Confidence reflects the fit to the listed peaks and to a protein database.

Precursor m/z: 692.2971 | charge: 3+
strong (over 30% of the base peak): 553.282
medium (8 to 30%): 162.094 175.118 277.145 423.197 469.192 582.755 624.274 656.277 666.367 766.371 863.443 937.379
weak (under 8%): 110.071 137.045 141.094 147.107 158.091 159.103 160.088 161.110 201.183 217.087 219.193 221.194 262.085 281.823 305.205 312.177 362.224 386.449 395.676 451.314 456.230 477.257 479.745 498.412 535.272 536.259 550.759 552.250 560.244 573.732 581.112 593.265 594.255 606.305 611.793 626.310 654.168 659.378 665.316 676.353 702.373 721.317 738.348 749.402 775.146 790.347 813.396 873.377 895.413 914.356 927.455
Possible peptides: {"[+304.2054]-GDEDS[+79.9663]M[+15.9949]LNM[+15.9949]LPGSHR": "confident"}
PTMs: an iTRAQ 8-plex tag on the N-terminus, phosphorylation on S5, oxidation on M6 and oxidation on M9
Chemical formula: C73[13C]7H132N24[15N]O33PS2
Calculated monoisotopic mass: 2073.8804 Da
Mass error: -5.2 ppm
Bond coverage: 11 of 14
Neutral mass: 2073.869 Da
Peak identities:
ion	m/z
imm. H	110.071
y1-NH3	158.091
y1	175.118
int(NM[+15.9949])	262.085
y5^2+	277.145
y2	312.177
b1	362.224
y4	456.230
b2	477.257
y5-H2O	535.272
y5-NH3	536.259
y5	553.282
b3	606.305
y6	666.367
b4	721.317
y7-CH4SO	749.402
b5-H3PO4	790.347
y7	813.396
y8-CH4SO	863.443
y8	927.455
b6-H3PO4	937.379

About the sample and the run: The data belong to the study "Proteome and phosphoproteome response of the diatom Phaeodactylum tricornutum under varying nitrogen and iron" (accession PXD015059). The biological material was derived from Phaeodactylum tricornutum. Conditions of this sample: material: cells; fraction: fraction 2. MS instrument: LTQ Orbitrap Velos.